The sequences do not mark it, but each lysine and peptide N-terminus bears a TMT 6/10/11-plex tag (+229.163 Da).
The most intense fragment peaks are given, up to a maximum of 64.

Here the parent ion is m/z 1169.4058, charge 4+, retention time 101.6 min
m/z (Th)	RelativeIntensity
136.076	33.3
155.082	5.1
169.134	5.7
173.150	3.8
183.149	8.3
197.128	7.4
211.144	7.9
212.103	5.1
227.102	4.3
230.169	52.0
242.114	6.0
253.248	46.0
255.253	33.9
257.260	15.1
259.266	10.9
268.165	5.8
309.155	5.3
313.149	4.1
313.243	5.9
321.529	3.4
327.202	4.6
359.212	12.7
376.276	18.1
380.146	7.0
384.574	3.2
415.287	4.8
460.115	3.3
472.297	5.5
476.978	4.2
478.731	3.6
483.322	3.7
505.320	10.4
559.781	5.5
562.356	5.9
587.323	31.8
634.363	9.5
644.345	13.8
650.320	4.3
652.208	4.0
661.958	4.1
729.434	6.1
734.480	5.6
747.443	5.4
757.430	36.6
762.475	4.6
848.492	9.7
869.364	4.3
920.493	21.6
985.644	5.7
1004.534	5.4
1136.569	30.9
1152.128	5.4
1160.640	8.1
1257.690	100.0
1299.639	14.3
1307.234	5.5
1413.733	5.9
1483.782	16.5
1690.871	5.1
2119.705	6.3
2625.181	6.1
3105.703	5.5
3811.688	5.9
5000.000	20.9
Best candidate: EIDGLYTDYLQTVFGKPVLLSGPLLPEPPNTTLEEK - 90%
Modifications: only the fixed ones
Calculated mass: 4673.5704 Da
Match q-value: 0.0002
Measured neutral mass: 4673.594 Da
Residues whose order the peaks leave open: T7-D8, L10-L25, P26-E27, P29-T31
Ion assignments:
Y immonium	136.076
int(GP)	155.082
int(PV-CO)	169.134
int(PL-CO)	183.149
int(PV)	197.128
int(PL)	211.144
int(PN)	212.103
int(PE)	227.102
tag ion	230.169
int(SGP)	242.114
int(GPL)	268.165
int(PPN)	309.155
int(PNT)	313.149
b1	359.212
y1	376.276
int(YTD)	380.146
int(GK)	415.287
b2	472.297
y2	505.320
int(FGK)	562.356
b3	587.323
y3	634.363
b4	644.345
y4-H2O	729.434
y4	747.443
b5	757.430
y5	848.492
b6	920.493
b8	1136.569
y8	1160.640
y9	1257.690
b9	1299.639
y11	1483.782

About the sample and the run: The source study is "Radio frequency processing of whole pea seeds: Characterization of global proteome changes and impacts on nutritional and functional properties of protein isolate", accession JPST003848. Species sampled: Lathyrus oleraceus subsp. oleraceus. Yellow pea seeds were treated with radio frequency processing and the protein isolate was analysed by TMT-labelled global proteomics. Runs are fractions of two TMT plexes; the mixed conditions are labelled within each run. Sample details: material: seed protein isolate. The peptides result from digestion with trypsin. Measured on Q Exactive.